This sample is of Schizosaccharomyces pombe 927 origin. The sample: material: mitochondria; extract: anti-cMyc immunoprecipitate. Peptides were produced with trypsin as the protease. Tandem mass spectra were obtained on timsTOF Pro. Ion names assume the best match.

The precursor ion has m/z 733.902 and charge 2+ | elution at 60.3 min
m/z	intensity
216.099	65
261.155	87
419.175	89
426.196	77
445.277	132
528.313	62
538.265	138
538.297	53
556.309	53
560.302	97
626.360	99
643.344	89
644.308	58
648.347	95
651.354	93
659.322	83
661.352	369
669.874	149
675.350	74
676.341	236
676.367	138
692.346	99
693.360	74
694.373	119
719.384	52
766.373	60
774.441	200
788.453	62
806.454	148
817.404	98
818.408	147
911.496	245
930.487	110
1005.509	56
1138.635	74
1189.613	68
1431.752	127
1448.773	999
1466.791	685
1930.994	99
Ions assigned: 216.099 [b2], 261.155 [y2], 426.196 [b4-NH3], 445.277 [y4], 528.313 [a5], 538.297 [b5-H2O], 556.309 [b5], 560.302 [y5], 626.360 [y11(2+)], 643.344 [y6-H2O], 661.352 [y6], 669.874 [y12(2+)], 675.350 [b6-H2O], 676.341 [b6-NH3], 693.360 [b6], 774.441 [y7], 788.453 [b7-H2O], 806.454 [b7], 911.496 [y8], 1005.509 [b9-NH3], 1138.635 [y10], 1189.613 [b11-NH3], 1466.791 [prec]
Rank 1: QSLNIHITDAINK [99%]
Chemical formula: C63H107N19O21; Share of listed intensity explained: 56%; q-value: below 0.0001; Organism: Schizosaccharomyces pombe; Observed mass: 1465.789 Da; Stretches of unproven order: N4-I5, A10-I11, N12-K13